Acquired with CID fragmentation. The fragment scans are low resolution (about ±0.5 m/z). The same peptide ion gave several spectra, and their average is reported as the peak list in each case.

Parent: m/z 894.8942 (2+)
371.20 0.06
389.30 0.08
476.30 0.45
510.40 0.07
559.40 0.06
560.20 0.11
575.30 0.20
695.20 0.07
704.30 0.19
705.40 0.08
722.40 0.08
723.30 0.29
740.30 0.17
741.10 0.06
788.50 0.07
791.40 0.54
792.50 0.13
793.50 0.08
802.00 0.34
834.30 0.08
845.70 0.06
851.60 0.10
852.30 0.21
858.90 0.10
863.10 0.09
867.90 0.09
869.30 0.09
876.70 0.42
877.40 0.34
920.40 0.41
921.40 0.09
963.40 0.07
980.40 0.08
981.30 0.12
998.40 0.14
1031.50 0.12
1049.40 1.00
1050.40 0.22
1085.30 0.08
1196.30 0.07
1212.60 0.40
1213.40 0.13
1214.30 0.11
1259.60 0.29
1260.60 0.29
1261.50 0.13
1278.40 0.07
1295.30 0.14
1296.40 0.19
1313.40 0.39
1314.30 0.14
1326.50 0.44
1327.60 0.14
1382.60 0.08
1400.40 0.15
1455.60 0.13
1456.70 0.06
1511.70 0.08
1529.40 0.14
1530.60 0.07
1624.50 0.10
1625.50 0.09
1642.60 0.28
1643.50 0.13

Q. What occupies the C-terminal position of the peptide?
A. Lysine, K.

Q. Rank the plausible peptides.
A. {"GEFENYEESEVSEIK": 0.99}

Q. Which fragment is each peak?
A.
- 389.30: y3 +EIK
- 476.30: y4 +S
- 575.30: y5 +V
- 704.30: y6 +E
- 791.40: y7 +S
- 920.40: y8 +E
- 1049.40: y9 +E
- 1212.60: y10 +Y
- 1326.50: y11 +N
- 1455.60: y12 +E
- 802.00: y13²⁺ +F
- 740.30: b6
- 869.30: b7 +E
- 998.40: b8 +E
- 1085.30: b9 +S
- 1313.40: b11 +EV
- 1400.40: b12 +S
- 1529.40: b13 +E
- 1642.60: b14 +I
- 371.20: y3-H2O
- 1031.50: y9-H2O
- 559.40: b5-H2O
- 560.20: b5-NH3
- 722.40: b6-H2O
- 723.30: b6-NH3
- 852.30: b7-NH3
- 980.40: b8-H2O
- 981.30: b8-NH3
- 1196.30: b10-H2O
- 1295.30: b11-H2O
- 1296.40: b11-NH3
- 1382.60: b12-H2O
- 1511.70: b13-H2O
- 1624.50: b14-H2O
- 705.40: y6 M+1
- 792.50: y7 M+1
- 921.40: y8 M+1
- 1050.40: y9 M+1
- 1213.40: y10 M+1
- 1314.30: b11 M+1
- 1327.60: y11 M+1
- 1456.70: y12 M+1
- 1530.60: b13 M+1
- 1625.50: b14-H2O M+1
- 1643.50: b14 M+1

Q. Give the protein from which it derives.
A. Farnesyl pyrophosphate synthase (fps1, O14230), residues 304 to 318.

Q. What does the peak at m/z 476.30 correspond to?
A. m/z 476.30 corresponds to y4, i.e. the last 4 residues (SEIK), charge 1+.